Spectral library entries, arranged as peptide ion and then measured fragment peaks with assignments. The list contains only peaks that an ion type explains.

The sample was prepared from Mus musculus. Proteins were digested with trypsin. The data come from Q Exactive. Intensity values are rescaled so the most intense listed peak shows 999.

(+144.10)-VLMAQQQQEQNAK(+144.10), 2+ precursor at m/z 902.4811
145.108 = 976 cleaved tag
200.102 = 108 internal-AQ
216.182 = 430 a1
240.098 = 307 internal-QE-H2O
244.178 = 749 b1
257.124 = 240 internal-QQ
258.108 = 93 internal-QE
291.215 = 999 y1
357.262 = 983 b2
362.252 = 672 y2
459.268 = 95 y3-NH3
460.307 = 305 a3
476.295 = 455 y3
488.302 = 813 b3
559.340 = 441 b4
587.326 = 372 y4-NH3
604.353 = 183 y4
687.398 = 206 b5
715.384 = 162 y5-H2O
733.396 = 298 y5
844.430 = 169 y6-NH3
861.451 = 184 y6
972.494 = 190 y7-NH3
1100.546 = 118 y8-NH3
1228.609 = 92 y9-NH3
Confidence: 99%

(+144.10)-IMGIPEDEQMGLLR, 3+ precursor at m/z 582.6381
101.071 = 54 Q immonium
102.055 = 57 E immonium
145.108 = 149 cleaved tag
158.092 = 54 y1-NH3
175.119 = 314 y1
199.108 = 156 internal-PE-CO
217.082 = 55 internal-ED-CO
227.102 = 184 internal-PE
230.198 = 57 a1
245.077 = 87 internal-ED
258.193 = 128 b1
271.176 = 109 y2-NH3
288.203 = 135 y2
302.153 = 61 internal-MGI
342.129 = 318 internal-PED
389.234 = 65 b2
401.287 = 48 y3
446.255 = 999 b3
458.308 = 570 y4
471.171 = 83 internal-PEDE
531.345 = 406 a4
559.339 = 777 b4
589.349 = 503 y5
599.231 = 55 internal-PEDEQ
700.381 = 157 y6-NH3
717.408 = 252 y6
828.439 = 71 y7-H2O
846.450 = 130 y7
944.452 = 47 y8-NH3
961.477 = 206 y8
1072.509 = 53 y9-H2O
1090.518 = 96 y9
Confidence: 99%

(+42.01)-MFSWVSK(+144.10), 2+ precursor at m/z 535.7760
120.081 = 738 F immonium
145.109 = 95 cleaved tag
146.064 = 59 a1
159.092 = 395 W immonium
174.058 = 70 b1
207.113 = 83 internal-FS-CO
217.097 = 168 internal-FS-H2O
235.108 = 52 internal-FS
246.124 = 83 internal-SW-CO
274.119 = 120 internal-SW
291.215 = 384 y1
321.127 = 209 b2
323.688 = 51 y4-NH3^2
360.236 = 40 y2-H2O
378.247 = 999 y2
390.148 = 172 b3-H2O
408.159 = 67 b3
459.305 = 38 y3-H2O
477.315 = 700 y3
576.227 = 45 b4-H2O
663.395 = 205 y4
750.428 = 182 y5
Confidence: 99%